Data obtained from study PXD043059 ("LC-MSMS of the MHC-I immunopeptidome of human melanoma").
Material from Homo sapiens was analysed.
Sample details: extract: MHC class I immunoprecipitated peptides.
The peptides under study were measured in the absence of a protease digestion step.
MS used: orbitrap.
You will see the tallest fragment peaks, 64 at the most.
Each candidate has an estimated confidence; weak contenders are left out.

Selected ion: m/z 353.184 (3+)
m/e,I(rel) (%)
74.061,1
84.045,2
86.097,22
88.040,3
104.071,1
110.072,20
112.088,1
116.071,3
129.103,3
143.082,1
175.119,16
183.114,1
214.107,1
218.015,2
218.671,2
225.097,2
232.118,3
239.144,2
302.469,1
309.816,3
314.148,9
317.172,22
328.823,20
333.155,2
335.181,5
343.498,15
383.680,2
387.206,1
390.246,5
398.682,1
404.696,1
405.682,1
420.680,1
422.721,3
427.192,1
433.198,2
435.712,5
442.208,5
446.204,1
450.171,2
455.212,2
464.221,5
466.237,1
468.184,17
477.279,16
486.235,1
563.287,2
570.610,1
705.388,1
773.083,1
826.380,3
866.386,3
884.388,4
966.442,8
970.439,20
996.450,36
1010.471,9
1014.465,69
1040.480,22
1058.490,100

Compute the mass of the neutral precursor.
Subtract 1.00728 from the m/z and multiply the result by 3: 1056.530 Da.

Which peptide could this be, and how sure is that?
HSQDLSSKR (prob. 0.99)

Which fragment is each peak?
175.119: y1 | 390.246: y3 | 477.279: y4 | 239.144: y4++ | 705.388: y6 | 225.097: b2 | 468.184: b4 | 450.171: b4-H2O | 84.045: Q-NH3 immonium | 86.097: L/I immonium | 88.040: D immonium | 110.072: H immonium | 112.088: R-NH3 immonium

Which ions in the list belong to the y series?
y1, y3, y4 and y6.